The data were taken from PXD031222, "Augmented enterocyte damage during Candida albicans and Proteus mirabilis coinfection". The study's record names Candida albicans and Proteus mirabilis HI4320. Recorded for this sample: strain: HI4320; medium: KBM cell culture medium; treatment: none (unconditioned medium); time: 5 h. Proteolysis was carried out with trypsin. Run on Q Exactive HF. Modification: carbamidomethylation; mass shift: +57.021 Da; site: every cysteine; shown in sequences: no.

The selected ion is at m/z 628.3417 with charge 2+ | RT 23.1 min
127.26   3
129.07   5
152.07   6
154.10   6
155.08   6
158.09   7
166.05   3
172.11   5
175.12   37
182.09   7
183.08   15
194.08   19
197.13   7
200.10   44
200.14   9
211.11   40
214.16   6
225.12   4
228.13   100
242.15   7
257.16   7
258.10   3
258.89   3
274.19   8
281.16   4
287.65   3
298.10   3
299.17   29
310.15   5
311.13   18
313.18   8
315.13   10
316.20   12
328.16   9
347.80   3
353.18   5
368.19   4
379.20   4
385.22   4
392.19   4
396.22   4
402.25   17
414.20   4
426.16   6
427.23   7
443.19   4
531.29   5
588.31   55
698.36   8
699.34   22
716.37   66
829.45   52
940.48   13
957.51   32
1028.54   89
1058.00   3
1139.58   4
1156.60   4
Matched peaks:
- 175.12: y1 +R
- 274.19: y2 +V
- 402.25: y3 +Q
- 531.29: y4 +E
- 588.31: y5 +G
- 716.37: y6 +Q
- 829.45: y7 +I
- 957.51: y8 +Q
- 1028.54: y9 +A
- 1156.60: y10 +Q
- 228.13: b2 +VQ
- 299.17: b3 +A
- 427.23: b4 +Q
- 158.09: y1-NH3
- 257.16: y2-NH3
- 385.22: y3-NH3
- 698.36: y6-H2O
- 699.34: y6-NH3
- 940.48: y8-NH3
- 1139.58: y10-NH3
- 211.11: b2-NH3
- 281.16: b3-H2O
- 200.14: a2
- 172.11: QA-CO internal
- 200.10: QA internal
- 214.16: QI-CO internal
- 242.15: QI internal
- 313.18: AQI internal
- 315.13: QGE internal
- 328.16: QAQ internal
- 443.19: QGEQ internal
Suggested sequence: VQAQIQGEQVR
Est. probability: 0.99
Formula: C52H90N18O18
Monoisotopic mass: 1254.6680 Da
Share of listed intensity explained: 81%
Protein: Nucleotide-binding protein PMI0103 (PMI0103, B4EU40)
Location: 121-131
Taxon: Proteus mirabilis
Neutral mass: 1254.669 Da